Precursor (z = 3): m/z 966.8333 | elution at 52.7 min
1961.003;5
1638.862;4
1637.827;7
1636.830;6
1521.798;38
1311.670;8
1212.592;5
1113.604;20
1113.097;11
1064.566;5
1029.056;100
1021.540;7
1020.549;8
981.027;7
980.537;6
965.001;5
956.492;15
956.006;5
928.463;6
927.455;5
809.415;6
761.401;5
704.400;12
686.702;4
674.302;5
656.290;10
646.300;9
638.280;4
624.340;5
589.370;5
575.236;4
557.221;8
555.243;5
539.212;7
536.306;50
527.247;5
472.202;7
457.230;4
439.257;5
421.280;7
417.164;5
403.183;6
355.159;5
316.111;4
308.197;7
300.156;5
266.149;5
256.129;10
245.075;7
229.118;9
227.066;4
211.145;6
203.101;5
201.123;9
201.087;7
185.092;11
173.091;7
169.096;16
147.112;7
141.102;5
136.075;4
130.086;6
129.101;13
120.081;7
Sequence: TTAEDGVPAPPLLDPIVQQFGQFSKDK
Estimated probability: 99%
Mods: none
Monoisotopic mass: 2897.4811 Da
Precursor mass error: -1.0 ppm
Explained intensity: 82%
Protein match: Death-inducer obliterator 1 (DIDO1, Q9BTC0)
Position in protein: 1348-1374
Organism: Homo sapiens
Precursor neutral mass: 2897.478 Da
Marked peaks: 120.081: imm(F), 129.101: y1-H2O, 130.086: y1-NH3, 141.102: internal-PA-CO, 147.112: y1, 169.096: internal-PA, 173.091: internal-TA, 185.092: b2-H2O, 201.087: internal-AE, 201.123: internal-LD-CO, 203.101: b2, 211.145: internal-PL, 227.066: internal-ED-H2O, 229.118: internal-LD, 245.075: internal-ED, 256.129: b3-H2O, 266.149: internal-PAP, 308.197: internal-PPL, 316.111: internal-AED, 403.183: b4, 417.164: internal-TAED, 421.280: internal-PPLL, 439.257: internal-PLLD, 536.306: internal-PPLLD, 557.221: b6-H2O, 575.236: b6, 589.370: internal-PAPPLL, 624.340: y5, 646.300: a7, 656.290: b7-H2O, 674.302: b7, 761.401: y13++, 809.415: y7, 956.492: y8, 980.537: y17++, 1020.549: y18-NH3++, 1029.056: y18++, 1064.566: y19++, 1113.097: y20++, 1113.604: y20++ M+1, 1212.592: y10, 1311.670: y11, 1521.798: y13, 1636.830: y14, 1637.827: y14 M+1

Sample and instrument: Organism: Homo sapiens. Sample conditions: strain: A549; material: cell lysate immunoprecipitate; genotype: FGFR3 overexpression; extract: anti-FLAG immunoprecipitation. Enzyme: trypsin. Fragmentation: HCD; instrument: Orbitrap Exploris 480.